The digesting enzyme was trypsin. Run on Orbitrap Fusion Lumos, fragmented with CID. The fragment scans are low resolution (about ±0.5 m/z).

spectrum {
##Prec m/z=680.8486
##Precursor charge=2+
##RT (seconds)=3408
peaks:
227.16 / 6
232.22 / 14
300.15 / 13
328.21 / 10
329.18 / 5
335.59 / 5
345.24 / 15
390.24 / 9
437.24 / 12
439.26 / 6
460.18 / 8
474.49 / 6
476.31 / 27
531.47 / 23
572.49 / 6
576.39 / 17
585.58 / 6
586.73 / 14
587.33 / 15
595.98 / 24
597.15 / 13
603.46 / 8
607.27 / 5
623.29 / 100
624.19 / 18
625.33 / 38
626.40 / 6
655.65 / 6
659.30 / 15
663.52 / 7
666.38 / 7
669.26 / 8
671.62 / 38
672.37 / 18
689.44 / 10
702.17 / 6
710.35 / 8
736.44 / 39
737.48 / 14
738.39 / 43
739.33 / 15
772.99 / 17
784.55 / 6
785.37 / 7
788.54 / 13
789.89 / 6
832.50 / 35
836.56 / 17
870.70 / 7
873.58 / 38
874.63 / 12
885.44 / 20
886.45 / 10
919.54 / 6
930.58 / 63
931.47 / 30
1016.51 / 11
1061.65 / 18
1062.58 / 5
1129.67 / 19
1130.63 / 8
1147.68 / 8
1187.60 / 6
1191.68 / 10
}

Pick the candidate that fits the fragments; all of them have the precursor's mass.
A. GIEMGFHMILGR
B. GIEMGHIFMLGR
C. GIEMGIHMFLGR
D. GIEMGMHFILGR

B, i.e. GIEMGHIFMLGR. The b and y ion matches total 11 for A, 17 for B, 13 for C and 11 for D.

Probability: 99%
Peaks accounted for:
y2: 232.22
y3: 345.24
y4: 476.31
y5: 623.29
y6: 736.44
y7: 873.58
y7^2: 437.24
y8: 930.58
y9: 1061.65
y9^2: 531.47
y10^2: 595.98
b3: 300.15
b6: 625.33
b7: 738.39
b8: 885.44
b9: 1016.51
b10: 1129.67
y3-NH3: 328.21
b6-H2O: 607.27
a5: 460.18
prec-H2O^2: 671.62
y5 isotope: 624.19
b6 isotope: 626.40
y6 isotope: 737.48
b7 isotope: 739.33
y7 isotope: 874.63
b8 isotope: 886.45
y8 isotope: 931.47
y9 isotope: 1062.58
b10 isotope: 1130.63